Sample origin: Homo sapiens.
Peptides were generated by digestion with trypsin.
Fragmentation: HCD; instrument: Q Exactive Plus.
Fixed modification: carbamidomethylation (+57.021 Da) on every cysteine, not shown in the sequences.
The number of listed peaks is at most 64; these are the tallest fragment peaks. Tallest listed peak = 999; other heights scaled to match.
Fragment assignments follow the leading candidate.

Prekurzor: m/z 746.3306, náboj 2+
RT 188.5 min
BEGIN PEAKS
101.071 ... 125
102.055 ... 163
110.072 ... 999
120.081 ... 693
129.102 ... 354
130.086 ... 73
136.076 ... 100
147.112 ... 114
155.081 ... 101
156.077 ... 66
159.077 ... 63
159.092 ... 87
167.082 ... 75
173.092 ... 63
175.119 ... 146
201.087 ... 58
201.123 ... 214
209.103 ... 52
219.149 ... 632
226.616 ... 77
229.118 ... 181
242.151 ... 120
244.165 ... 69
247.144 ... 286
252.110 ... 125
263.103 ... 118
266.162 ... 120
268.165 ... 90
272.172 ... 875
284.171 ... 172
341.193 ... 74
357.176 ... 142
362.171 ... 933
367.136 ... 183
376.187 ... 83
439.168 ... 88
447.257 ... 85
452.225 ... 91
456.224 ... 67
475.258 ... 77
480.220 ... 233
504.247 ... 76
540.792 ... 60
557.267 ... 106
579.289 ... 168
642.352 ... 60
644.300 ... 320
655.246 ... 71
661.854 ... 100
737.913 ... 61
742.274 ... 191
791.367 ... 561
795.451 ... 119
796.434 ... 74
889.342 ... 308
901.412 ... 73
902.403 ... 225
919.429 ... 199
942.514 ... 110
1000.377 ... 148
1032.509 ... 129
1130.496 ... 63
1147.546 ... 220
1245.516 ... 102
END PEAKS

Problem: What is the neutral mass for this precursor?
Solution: By the relation M = (m/z − 1.00728) × 2, M is 1490.647 Da.

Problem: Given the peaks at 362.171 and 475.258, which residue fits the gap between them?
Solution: Between the peaks lies a gap of 113.087, matching leucine or isoleucine (L/I), for which the residue mass is 113.084.

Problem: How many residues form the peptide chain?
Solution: Its length is 12 residues.

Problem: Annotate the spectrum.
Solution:
175.12	y(1) +R
272.17	y(2) +P
439.17	y(3) +S(+79.97)
655.25	y(5) +TD
742.27	y(6) +S
889.34	y(7) +F
1130.50	y(9) +LQ
1245.52	y(10) +D
247.14	b(2) +VF
362.17	b(3) +D
475.26	b(4) +L
341.19	y(3)-98
456.22	y(4)-98
557.27	y(5)-98
644.30	y(6)-98
791.37	y(7)-98
919.43	y(8)-98
1000.38	y(8)-17
1032.51	y(9)-98
1147.55	y(10)-98
219.15	a(2)
447.26	a(4)
201.12	int(DL-28)
229.12	int(DL)
242.15	int(LQ)
263.10	int(FD)
357.18	int(DLQ)
376.19	int(FDL)
504.25	int(FDLQ)
101.07	imm Q
120.08	imm F

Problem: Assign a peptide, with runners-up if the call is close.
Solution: VFDLQFSTDS(+79.97)PR
Confidence: firm

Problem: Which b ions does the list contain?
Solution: b2, b3 and b4.

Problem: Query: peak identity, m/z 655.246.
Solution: The ion y(5) gives the peak at m/z 655.246; it corresponds to the last 5 residues (TDSPR), charge 1+.

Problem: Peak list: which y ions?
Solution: y1, y2, y3, y5, y6, y7, y9 and y10.

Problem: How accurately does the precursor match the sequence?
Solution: +1.6 ppm, based on a calculated m/z of 746.3294.